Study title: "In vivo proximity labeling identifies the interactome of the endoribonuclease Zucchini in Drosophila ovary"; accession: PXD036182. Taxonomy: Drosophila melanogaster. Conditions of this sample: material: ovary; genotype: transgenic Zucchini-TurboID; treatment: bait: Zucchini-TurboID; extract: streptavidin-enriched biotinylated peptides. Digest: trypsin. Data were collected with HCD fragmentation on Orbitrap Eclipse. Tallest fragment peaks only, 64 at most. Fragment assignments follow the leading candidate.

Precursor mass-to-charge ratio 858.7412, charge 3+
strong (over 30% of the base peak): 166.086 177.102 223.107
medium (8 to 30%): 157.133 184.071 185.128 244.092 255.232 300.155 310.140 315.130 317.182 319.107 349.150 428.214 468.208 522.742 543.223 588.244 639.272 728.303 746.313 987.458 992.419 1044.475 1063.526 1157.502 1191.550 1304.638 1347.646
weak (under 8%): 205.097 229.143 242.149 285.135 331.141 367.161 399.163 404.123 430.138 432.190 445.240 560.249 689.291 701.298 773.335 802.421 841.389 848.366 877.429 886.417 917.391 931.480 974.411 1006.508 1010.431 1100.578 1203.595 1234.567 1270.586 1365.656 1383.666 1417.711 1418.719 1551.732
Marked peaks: 166.086 = y1, 223.107 = y2, 349.150 = y4-18, 185.128 = b2, 244.092 = internal DQ, 1044.475 = b10, 300.155 = b3, 746.313 = b7, 310.140 = y3, 428.214 = b4, 1157.502 = y12, 1191.550 = b11, 157.133 = a2, 1304.638 = b12, 987.458 = b9, 588.244 = b5, 639.272 = y8, 319.107 = internal C(+57.02)TG, 728.303 = b7-18, 468.208 = y5, 315.130 = internal ADQ, 992.419 = y11-18, 1270.586 = y13, 560.249 = a5, 404.123 = internal DQC(+57.02), 367.161 = y4, 1010.431 = y11, 432.190 = internal C(+57.02)TGL, 1418.719 = b13 isotope, 1383.666 = y14, 285.135 = internal FH, 242.149 = internal LQ, 689.291 = b6, 841.389 = b8-18, 1365.656 = y14-18, 1417.711 = b13, 205.097 = y2-18
What it could be:
1. LADQC(+57.02)TGLQGFLIFHSFGGGTGSGF (almost certain, 99%)
Chemical formula: C116H168N30O35S; Theoretical neutral mass: 2573.2009 Da; Mass error: +0.3 ppm; Explained intensity: 71%; Bond coverage: 18 of 24; Precursor neutral mass: 2573.202 Da; Cleavage: one end was not made by the enzyme; Order not fixed by the main ion series: L1-A2, L8-Q9, H15-F17